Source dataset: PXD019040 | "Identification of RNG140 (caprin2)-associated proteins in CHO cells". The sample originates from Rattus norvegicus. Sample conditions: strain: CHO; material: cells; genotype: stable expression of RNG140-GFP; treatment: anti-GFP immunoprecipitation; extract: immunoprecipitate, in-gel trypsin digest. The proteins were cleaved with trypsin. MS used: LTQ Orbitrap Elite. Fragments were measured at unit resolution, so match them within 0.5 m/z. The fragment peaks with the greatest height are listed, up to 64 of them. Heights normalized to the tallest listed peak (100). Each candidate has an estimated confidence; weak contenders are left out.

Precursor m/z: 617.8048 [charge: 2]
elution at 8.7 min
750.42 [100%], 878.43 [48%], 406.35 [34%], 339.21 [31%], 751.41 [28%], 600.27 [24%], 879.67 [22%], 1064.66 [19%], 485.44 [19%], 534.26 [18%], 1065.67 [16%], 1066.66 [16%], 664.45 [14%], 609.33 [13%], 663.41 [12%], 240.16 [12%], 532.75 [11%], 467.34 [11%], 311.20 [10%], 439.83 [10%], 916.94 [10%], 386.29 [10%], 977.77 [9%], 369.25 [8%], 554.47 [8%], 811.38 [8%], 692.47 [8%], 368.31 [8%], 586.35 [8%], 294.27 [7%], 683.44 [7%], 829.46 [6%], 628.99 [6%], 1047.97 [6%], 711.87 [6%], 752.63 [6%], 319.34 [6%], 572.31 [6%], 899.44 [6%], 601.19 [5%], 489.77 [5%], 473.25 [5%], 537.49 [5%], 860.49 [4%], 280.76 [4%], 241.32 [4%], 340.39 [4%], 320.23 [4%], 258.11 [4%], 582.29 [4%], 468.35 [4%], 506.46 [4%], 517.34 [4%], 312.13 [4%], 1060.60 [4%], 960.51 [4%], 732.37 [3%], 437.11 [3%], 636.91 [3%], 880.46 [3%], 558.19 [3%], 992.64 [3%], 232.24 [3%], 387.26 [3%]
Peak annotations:
319.34,y3 +GSR
406.35,y4 +S
534.26,y5 +Q
663.41,y6 +E
750.42,y7 +S
878.43,y8 +Q
439.83,y8++
977.77,y9 +V
1064.66,y10 +S
532.75,y10++
258.11,b3 +AVS
485.44,b5 +VQ
572.31,b6 +S
829.46,b8 +EQ
1060.60,b11 +SGS
517.34,y5-NH3
732.37,y7-H2O
860.49,y8-H2O
960.51,y9-NH3
240.16,b3-H2O
339.21,b4-H2O
467.34,b5-H2O
554.47,b6-H2O
683.44,b7-H2O
811.38,b8-H2O
899.44,b9-NH3
751.41,y7 13C
1065.67,y10 13C
Interpretation: AVSVQSEQSGSR
Estimated confidence: very high, 99%
PTMs: none; Molecular formula: C48H83N17O21; Intensity explained: 64%; Bond coverage: 9 of 11